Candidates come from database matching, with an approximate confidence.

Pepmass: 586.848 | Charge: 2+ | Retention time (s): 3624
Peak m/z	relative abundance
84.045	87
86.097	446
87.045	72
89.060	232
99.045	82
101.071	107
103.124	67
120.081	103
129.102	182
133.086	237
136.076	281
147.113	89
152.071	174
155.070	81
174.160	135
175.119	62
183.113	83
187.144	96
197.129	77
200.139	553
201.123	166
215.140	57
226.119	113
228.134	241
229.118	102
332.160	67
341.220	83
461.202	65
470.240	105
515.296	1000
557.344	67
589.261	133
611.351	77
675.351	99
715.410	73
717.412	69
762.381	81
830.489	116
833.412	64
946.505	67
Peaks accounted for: 147.113 (y1) | 717.412 (y6) | 830.489 (y7) | 215.140 (b2) | 129.102 (y1-H2O) | 197.129 (b2-H2O) | 187.144 (a2) | 84.045 (imm(E-H2O)) | 86.097 (imm(L/I)) | 101.071 (imm(Q))
Leading candidate: LTQLQESLLK
How sure: more likely than not

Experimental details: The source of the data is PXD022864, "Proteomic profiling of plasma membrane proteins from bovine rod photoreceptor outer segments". Species in the dataset: Bos taurus and Mus musculus. Conditions of this sample: material: retina serial section; section number: 2. The peptides come from proteins digested with trypsin. The measurements used Q Exactive HF as the mass spectrometer and HCD for fragmentation.